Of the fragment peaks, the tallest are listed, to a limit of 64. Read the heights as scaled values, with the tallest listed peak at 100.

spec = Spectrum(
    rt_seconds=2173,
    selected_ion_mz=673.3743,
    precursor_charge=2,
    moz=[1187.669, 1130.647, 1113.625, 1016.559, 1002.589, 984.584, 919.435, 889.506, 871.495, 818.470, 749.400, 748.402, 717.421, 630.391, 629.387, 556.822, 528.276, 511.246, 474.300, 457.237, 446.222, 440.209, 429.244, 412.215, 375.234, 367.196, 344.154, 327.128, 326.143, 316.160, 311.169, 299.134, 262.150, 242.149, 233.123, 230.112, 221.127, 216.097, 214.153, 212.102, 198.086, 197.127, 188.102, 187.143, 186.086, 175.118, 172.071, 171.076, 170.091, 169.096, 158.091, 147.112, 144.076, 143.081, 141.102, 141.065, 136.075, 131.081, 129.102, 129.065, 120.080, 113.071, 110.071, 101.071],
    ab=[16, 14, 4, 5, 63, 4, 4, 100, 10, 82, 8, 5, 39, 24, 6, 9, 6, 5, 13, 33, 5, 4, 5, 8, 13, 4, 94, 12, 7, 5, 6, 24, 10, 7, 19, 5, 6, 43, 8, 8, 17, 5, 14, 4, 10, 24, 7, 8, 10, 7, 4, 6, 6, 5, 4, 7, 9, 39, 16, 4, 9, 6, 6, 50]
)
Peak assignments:
y1: 175.12
y2: 262.15
y3: 375.23
y4: 474.30
y6: 630.39
y7: 717.42
y8: 818.47
y9: 889.51
y10: 1002.59
y11: 1130.65
y12: 1187.67
b2: 216.10
b3: 344.15
b4: 457.24
b5: 528.28
y1-NH3: 158.09
y9-H2O: 871.50
y10-H2O: 984.58
y11-NH3: 1113.63
y11-H2O 2+: 556.82
b2-H2O: 198.09
b3-H2O: 326.14
b3-NH3: 327.13
b4-NH3: 440.21
b5-NH3: 511.25
a1: 131.08
a2: 188.10
a3: 316.16
a4: 429.24
internal-GQ: 186.09
internal-QL-CO: 214.15
internal-QL: 242.15
Imm-Q: 101.07
Top hit: (+57.02)-TGQLATSGVVLSR
Estimated confidence: 0.80

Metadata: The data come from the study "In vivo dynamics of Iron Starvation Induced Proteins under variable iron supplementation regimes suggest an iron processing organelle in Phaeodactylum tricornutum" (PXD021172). The sample analysed here came from Phaeodactylum tricornutum. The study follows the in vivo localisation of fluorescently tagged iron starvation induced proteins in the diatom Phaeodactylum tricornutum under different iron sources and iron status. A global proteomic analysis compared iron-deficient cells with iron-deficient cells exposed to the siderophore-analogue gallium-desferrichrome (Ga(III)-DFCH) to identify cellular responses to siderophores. Conditions of this sample: material: cells. Protease used: trypsin. Instrument used: Q Exactive Plus.